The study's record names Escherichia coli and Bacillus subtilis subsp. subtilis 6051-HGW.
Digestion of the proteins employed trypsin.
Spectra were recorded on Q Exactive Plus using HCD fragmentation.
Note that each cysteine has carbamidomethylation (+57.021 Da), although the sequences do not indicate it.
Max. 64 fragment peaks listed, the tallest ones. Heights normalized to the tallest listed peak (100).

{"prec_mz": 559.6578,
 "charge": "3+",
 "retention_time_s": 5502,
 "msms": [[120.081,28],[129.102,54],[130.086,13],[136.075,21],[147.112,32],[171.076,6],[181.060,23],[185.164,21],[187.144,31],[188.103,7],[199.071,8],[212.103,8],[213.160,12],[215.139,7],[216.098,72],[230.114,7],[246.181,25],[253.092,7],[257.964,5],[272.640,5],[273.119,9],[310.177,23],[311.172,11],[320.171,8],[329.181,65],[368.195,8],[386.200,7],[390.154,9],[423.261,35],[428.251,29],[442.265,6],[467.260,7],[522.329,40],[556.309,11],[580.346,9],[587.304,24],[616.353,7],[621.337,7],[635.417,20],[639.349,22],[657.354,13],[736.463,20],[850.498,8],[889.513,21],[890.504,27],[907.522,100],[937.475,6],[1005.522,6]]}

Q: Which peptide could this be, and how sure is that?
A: SQLVQTIGNTIVLYK [99%]

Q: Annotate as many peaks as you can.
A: 907.522 = y8+ | 216.098 = b2+ | 329.181 = b3+ | 129.102 = y1-H2O+ | 522.329 = y4+ | 423.261 = y3+ | 147.112 = y1+ | 187.144 = int(TI-CO) | 428.251 = b4+ | 890.504 = y8-NH3+ | 310.177 = y2+ | 639.349 = b6-H2O+ | 136.075 = Imm-Y | 185.164 = int(LV-CO) | 889.513 = y8-H2O+ | 635.417 = y5+ | 736.463 = y6+ | 657.354 = b6+ | 130.086 = y1-NH3+ | 213.160 = int(LV) | 311.172 = b3-H2O+ | 556.309 = b5+ | 273.119 = int(GNT) | 212.103 = int(QT-H2O) | 850.498 = y7+ | 199.071 = b2-NH3+ | 215.139 = int(TI) | 188.103 = a2+ | 230.114 = int(QT) | 616.353 = y11-H2O++ | 442.265 = int(LVQT)

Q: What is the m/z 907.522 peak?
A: m/z 907.522 is due to y8+, that is, the last 8 residues (GNTIVLYK), charge 1+.

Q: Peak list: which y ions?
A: y1, y2, y3, y4, y5, y6, y7 and y8.

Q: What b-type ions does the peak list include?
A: b2, b3, b4, b5 and b6.